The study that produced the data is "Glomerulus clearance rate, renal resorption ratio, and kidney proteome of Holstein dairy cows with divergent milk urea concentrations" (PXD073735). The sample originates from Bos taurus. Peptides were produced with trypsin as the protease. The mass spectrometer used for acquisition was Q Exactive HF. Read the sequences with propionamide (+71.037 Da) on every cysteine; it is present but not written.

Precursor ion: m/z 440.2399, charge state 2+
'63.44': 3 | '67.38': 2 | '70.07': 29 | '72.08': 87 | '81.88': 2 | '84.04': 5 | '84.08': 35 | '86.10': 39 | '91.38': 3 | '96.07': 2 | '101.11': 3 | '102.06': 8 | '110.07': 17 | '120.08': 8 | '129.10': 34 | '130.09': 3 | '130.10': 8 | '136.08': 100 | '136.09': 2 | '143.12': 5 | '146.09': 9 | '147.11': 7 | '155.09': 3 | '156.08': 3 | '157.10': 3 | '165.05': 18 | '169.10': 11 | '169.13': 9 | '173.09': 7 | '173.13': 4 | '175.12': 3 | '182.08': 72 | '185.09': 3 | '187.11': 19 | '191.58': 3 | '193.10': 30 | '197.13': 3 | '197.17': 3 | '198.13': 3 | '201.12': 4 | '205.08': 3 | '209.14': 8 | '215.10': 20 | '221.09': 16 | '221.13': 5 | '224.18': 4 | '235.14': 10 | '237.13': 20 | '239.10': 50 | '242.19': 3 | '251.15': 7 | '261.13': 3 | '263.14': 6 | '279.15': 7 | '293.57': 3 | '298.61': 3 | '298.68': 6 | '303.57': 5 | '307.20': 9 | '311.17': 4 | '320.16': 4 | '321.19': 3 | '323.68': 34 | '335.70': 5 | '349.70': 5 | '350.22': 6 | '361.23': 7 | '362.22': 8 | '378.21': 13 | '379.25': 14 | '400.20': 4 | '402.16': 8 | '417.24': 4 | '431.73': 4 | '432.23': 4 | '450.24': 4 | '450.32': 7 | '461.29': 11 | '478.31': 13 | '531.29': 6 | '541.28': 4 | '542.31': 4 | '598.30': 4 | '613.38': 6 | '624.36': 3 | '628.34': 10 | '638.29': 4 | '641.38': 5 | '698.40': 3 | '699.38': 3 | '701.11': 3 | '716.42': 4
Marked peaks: {"y1 +Y": 182.08, "y2 +G": 239.10, "y3 +Y": 402.16, "y5 +HV": 638.29, "b2 +KI": 242.19, "b3 +H": 379.25, "b4 +V": 478.31, "b5 +Y": 641.38, "b5^2": 321.19, "b6 +G": 698.40, "b6^2": 349.70, "y2-H2O": 221.09, "b2-H2O": 224.18, "b3-H2O": 361.23, "b3-NH3": 362.22, "b4-NH3": 461.29, "b5-NH3": 624.36, "a1": 101.11, "a4": 450.32, "a5": 613.38, "p-NH3^2": 431.73, "internal HV-CO": 209.14, "internal VY-CO": 235.14, "internal HV": 237.13, "internal IH": 251.15, "internal VY": 263.14, "internal VYG": 320.16, "internal IHV": 350.22, "internal HVY": 400.20, "imm(V)": 72.08, "imm(K-NH3)": 84.08, "imm(L/I)": 86.10, "imm(H)": 110.07, "imm(Y)": 136.08, "p-NH3^2+i": 432.23}
Matches:
1) KIHVYGY: high
Mods: none
Molecular formula: C43H62N10O10
Precursor error: +0.2 ppm
Matched intensity: 58%
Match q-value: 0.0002
Precursor neutral mass: 878.465 Da
Residues whose order the peaks leave open: K1-I2